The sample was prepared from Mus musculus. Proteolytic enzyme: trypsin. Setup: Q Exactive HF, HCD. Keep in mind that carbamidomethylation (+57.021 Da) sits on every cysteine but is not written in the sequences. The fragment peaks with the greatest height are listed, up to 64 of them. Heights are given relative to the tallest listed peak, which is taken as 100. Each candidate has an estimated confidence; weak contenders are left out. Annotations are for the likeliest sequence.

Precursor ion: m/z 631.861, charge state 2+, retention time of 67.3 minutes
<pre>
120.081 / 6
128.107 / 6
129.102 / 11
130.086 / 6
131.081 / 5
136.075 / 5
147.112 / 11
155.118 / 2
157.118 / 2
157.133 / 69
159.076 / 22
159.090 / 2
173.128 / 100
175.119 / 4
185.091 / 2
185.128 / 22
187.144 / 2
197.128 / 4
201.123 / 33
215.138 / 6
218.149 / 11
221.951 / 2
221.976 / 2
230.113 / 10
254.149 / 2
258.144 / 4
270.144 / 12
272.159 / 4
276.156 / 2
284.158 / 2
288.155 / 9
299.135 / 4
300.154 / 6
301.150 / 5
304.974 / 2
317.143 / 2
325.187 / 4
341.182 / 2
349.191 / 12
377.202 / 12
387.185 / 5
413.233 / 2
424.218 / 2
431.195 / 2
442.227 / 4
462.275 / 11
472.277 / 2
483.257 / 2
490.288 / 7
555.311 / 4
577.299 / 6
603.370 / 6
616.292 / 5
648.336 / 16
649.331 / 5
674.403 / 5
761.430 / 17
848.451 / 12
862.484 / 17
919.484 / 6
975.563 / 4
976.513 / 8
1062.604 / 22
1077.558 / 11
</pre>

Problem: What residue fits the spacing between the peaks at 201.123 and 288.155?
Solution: Here the gap is 87.032, a match for serine (S) with its residue mass of 87.032.

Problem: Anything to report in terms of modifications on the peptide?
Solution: The answer is no.

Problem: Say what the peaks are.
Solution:
ion	m/z
y1+ +K	147.112
y2+ +E	276.156
y3+ +T	377.202
y4+ +L	490.288
y5+ +L	603.370
y6+ +A	674.403
y7+ +S	761.430
y8+ +T	862.484
y9+ +L	975.563
y10+ +S	1062.604
b2+ +SI	201.123
b3+ +S	288.155
y1-H2O+	129.102
y1-NH3+	130.086
y2-H2O+	258.144
y4-H2O+	472.277
b3-H2O+	270.144
a2+	173.128
int. SA-CO	131.081
int. SA	159.076
int. LT-CO	187.144
int. LT-H2O	197.128
int. LT	215.138
int. SAL-H2O	254.149
int. SAL	272.159

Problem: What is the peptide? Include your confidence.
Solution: SISLTSALLTEK, very strong, 99%
Probably mixed in: AITGASLADIMAK (2+), giving b2+ 185.128, y2+ 218.149, y3+ 349.191, y4+ 462.275, y5+ 577.299, y6+ 648.336, y8+ 848.451, y9+ 919.484, y10+ 976.513, y11+ 1077.558